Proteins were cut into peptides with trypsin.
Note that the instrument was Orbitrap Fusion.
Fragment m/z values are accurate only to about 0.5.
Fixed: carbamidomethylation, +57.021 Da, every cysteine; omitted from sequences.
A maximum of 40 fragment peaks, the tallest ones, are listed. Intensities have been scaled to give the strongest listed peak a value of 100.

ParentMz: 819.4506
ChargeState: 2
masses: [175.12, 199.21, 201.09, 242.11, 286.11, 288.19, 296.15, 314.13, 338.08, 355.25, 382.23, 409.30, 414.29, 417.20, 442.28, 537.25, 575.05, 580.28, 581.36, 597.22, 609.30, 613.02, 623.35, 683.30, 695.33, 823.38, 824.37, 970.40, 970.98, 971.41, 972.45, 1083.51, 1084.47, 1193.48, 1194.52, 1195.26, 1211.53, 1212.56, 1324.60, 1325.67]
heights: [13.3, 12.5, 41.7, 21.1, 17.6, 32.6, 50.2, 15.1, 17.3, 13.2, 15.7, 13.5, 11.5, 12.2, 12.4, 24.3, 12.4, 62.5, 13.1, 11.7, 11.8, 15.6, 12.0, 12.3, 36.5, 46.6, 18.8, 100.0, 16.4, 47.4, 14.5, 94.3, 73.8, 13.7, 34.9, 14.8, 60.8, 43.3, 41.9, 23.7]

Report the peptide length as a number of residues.
It contains 13 residues.

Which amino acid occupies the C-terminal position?
The residue is arginine (R).

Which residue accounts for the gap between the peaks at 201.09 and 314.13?
Between the peaks lies a gap of 113.04, matching leucine or isoleucine (L/I), for which the residue mass is 113.08.

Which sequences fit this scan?
LSILQLFQDYELR, 99%

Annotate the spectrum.
y1 175.12; b2 201.09; a3 286.11; y2 288.19; b3-H2O 296.15; b3 314.13; b4-H2O 409.30; y3 417.20; b5-H2O 537.25; y4 580.28; y4 iso1 581.36; y9-H2O^2+ 597.22; y5 695.33; y6 823.38; y6 iso1 824.37; y7 970.40; y8 1083.51; y8 iso1 1084.47; y9-NH3 1194.52; y9 1211.53; y9 iso1 1212.56; y10 1324.60; y10 iso1 1325.67

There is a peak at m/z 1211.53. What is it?
At m/z 1211.53: y9, corresponding to the last 9 residues (QLFQDYELR), charge 1+.

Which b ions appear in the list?
b2 and b3.